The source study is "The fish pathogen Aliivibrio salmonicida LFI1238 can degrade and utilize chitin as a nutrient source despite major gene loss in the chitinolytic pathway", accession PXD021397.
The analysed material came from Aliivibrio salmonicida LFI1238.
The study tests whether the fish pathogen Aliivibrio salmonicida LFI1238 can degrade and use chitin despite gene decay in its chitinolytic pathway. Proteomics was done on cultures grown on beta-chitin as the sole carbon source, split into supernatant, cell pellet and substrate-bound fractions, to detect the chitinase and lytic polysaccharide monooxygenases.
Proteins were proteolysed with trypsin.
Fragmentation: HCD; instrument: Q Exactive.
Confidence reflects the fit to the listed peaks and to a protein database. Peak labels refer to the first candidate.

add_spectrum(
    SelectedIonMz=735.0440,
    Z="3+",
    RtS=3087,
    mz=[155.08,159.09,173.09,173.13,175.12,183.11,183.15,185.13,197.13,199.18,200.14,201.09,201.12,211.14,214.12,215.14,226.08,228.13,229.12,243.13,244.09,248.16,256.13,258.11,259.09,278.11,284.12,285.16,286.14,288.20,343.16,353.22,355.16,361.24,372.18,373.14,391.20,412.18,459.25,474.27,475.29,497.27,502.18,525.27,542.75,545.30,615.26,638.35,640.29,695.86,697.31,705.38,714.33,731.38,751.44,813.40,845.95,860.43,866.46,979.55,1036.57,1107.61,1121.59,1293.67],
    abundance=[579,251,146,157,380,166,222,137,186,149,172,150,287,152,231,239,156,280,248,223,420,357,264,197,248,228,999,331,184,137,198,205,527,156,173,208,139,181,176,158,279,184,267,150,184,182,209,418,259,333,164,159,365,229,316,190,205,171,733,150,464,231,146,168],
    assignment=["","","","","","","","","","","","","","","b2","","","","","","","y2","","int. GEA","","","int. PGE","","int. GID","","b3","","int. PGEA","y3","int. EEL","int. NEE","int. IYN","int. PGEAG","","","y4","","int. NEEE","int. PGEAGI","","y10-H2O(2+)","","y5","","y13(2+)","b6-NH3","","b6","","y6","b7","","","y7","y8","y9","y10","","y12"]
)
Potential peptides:
#1 VNEEELVPGEAGIDIYNLTK [0.99]
Modifications: none
Molecular formula: C97H155N23O35
Monoisotopic mass: 2202.1056 Da
Error: +2.1 ppm
Matched intensity: 49%
Bonds covered: 14 of 19
Protein: DNA-directed RNA polymerase subunit beta (rpoB, B6ENR3)
Protein positions: 736-755
Organism: Aliivibrio salmonicida
Measured neutral mass: 2202.110 Da
Residues whose order the peaks leave open: V1-N2, E4-L6, G9-E10, T19-K20